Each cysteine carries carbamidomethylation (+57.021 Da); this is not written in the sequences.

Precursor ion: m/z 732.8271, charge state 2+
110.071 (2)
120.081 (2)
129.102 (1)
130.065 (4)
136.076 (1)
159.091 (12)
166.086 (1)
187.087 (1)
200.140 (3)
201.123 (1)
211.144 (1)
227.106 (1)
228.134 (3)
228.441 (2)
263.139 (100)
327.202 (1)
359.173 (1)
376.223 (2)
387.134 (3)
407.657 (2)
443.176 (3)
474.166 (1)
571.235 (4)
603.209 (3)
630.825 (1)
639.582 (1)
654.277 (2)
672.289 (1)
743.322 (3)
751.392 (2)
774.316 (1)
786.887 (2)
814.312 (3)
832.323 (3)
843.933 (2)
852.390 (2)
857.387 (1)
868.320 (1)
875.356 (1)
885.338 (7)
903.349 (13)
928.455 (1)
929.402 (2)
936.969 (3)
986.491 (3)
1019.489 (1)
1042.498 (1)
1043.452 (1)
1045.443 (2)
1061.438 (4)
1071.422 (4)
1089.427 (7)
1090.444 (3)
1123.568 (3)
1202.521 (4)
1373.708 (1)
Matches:
- CPESEQTAWIPF	99%
PTMs: only the fixed ones
Bonds covered: 8 of 11
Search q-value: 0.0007
Protein: Macrophage mannose receptor 1 (Mrc1, D3ZD31)
Position in protein: 1236-1247
Taxon: Rattus norvegicus
Precursor neutral mass: 1463.640 Da
Order not shown by the fragments: C1-E3, Q6-T7
Peak annotations: 263.14 is y2, 903.35 is b8, 159.09 is imm(W), 1089.43 is b9, 885.34 is b8-H2O, 1202.52 is b10, 571.24 is int PESEQ, 1071.42 is b9-H2O, 1061.44 is a9, 443.18 is int PESE, 603.21 is b5, 832.32 is b7, 387.13 is b3, 814.31 is b7-H2O, 376.22 is y3, 120.08 is imm(F), 875.36 is a8, 474.17 is b4, 166.09 is y1, 359.17 is int TAW, 672.29 is int PESEQT, 211.14 is int IP

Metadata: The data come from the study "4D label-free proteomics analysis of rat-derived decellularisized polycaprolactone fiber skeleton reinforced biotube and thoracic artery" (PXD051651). Taxonomy: Rattus norvegicus. Experimental condition: material: decellularized polycaprolactone fiber reinforced biotube. Digestion of the proteins employed trypsin. Acquisition: HCD on Orbitrap Fusion.